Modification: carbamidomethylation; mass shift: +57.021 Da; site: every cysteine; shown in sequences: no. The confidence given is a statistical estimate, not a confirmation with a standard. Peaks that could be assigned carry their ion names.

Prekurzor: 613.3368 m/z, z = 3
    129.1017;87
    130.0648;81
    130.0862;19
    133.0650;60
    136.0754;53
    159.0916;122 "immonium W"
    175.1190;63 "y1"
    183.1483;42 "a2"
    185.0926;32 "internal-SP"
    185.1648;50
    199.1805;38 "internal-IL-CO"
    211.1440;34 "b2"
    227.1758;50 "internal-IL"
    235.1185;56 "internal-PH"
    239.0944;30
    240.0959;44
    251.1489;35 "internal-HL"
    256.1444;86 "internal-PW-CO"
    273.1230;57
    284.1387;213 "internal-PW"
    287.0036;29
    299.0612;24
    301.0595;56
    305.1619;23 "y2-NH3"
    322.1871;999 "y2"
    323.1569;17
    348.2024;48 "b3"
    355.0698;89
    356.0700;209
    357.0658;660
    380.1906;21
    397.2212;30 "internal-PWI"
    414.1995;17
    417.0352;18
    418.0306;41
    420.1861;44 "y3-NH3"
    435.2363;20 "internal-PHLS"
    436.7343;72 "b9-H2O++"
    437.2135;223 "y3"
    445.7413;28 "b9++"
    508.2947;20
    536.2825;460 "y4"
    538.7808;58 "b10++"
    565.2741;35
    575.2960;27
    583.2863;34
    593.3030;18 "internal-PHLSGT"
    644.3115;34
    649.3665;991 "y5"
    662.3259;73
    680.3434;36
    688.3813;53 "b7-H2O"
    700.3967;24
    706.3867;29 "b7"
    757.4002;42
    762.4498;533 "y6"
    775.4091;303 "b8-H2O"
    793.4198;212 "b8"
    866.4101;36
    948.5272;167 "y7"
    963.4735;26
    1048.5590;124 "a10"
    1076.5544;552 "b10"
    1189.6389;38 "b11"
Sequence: IPHLSGTSPWILVDFR (confidence 0.99)
Theoretical neutral mass: 1836.9887 Da; Precursor error: -0.0 ppm; Matched intensity: 74%; Neutral mass: 1836.989 Da

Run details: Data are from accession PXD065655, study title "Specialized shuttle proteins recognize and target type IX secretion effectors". Sample organism: Flavobacterium johnsoniae. The sample: strain: CJ1827 (streptomycin-resistant derivative of ATCC 17061); material: cell lysate; medium: Casitone Yeast Extract (CYE); extract: anti-GFP co-immunoprecipitation after DSSO cross-linking. Cleaved with trypsin. Instrument | Q Exactive Plus. Fragment m/z values are singly charged equivalents where a charge could be assigned, and as recorded otherwise.